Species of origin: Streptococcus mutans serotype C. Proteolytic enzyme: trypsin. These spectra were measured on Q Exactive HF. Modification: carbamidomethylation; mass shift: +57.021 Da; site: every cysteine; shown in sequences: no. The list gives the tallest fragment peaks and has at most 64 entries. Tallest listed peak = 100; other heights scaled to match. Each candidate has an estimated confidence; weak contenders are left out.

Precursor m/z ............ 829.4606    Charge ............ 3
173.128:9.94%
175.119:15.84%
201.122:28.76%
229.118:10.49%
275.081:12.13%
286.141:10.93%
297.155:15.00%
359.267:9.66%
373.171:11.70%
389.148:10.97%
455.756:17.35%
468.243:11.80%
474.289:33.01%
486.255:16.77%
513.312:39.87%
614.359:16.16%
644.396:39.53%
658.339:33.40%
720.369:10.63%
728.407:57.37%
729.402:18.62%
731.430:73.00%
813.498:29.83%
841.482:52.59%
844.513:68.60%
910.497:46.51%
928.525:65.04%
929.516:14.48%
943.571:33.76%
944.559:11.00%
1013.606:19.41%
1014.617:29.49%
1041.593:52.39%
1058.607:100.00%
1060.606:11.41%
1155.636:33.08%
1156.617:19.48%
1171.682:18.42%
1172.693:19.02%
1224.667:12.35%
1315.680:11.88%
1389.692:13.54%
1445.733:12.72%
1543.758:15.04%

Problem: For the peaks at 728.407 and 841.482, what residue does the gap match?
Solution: Subtraction gives 113.075, which matches the residue mass of leucine or isoleucine (L/I) (113.084).

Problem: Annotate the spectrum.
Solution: y10 = 1058.61, y7 = 731.43, y8 = 844.51, b9 = 928.53, b7 = 728.41, b8 = 841.48, b10 = 1041.59, b9-H2O = 910.50, b5 = 513.31, y6 = 644.40, y9 = 943.57, b12²⁺ = 658.34, b11 = 1155.64, y4 = 474.29, int. LS = 201.12, y22-H2O²⁺ = 1156.62, a10 = 1013.61, y11 iso1 = 1172.69, y11 = 1171.68, b9-H2O²⁺ = 455.76, b6 = 614.36, int. NC = 275.08, b12 = 1315.68, int. SGLD = 373.17, int. CID = 389.15, int. ID = 229.12, int. LS-CO = 173.13, y3 = 359.27

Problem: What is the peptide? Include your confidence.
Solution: RVSGITNLSLNCIDVLSGLDIVK - near certain, 99%

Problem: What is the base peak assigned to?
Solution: The m/z 1058.607 peak is y10, meaning the last 10 residues (DVLSGLDIVK), charge 1+.

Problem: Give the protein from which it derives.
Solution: Adenylosuccinate synthetase (purA, Q8DW14), residues 319 to 341.

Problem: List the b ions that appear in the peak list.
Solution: b5, b6, b7, b8, b9, b10, b11 and b12.